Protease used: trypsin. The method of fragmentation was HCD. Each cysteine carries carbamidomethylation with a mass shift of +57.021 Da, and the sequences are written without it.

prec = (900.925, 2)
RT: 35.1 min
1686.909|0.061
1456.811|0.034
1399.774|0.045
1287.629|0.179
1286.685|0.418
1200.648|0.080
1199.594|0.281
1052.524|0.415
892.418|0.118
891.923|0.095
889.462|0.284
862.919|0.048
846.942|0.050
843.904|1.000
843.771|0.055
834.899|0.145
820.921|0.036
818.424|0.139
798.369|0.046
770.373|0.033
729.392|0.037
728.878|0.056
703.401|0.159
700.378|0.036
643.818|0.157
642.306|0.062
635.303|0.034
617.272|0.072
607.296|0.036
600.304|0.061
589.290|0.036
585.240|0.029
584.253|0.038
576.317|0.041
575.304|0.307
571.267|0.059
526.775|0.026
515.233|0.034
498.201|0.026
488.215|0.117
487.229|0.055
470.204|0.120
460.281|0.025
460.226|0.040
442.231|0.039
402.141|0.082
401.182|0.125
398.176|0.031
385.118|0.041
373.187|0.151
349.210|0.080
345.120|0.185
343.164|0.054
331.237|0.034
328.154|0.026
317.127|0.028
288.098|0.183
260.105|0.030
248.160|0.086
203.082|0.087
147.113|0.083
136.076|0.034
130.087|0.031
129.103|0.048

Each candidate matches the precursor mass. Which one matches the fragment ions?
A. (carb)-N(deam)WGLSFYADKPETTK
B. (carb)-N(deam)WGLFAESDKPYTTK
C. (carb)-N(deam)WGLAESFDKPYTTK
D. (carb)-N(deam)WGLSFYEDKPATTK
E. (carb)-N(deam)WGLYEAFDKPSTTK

Option A, (carb)-N(deam)WGLSFYADKPETTK. Series b and y, matched ions: 16 for A, 8 for B, 8 for C, 13 for D and 8 for E.

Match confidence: 0.99
Ion assignments:
  129.10 y1-H2O
  130.09 y1-NH3
  136.08 Y immonium
  147.11 y1
  248.16 y2
  317.13 a2
  328.15 internal PET
  345.12 b2
  349.21 y3
  385.12 b3-NH3
  402.14 b3
  487.23 a4
  498.20 b4-NH3
  515.23 b4
  526.78 y9++
  575.30 y5
  584.25 b5-H2O
  585.24 b5-NH3
  600.30 y10++
  635.30 y11-NH3++
  643.82 y11++
  703.40 y6
  728.88 y13++
  818.42 y7
  889.46 y8
  891.92 precursor-H2O++
  892.42 precursor-NH3++
  1052.52 y9
  1199.59 y10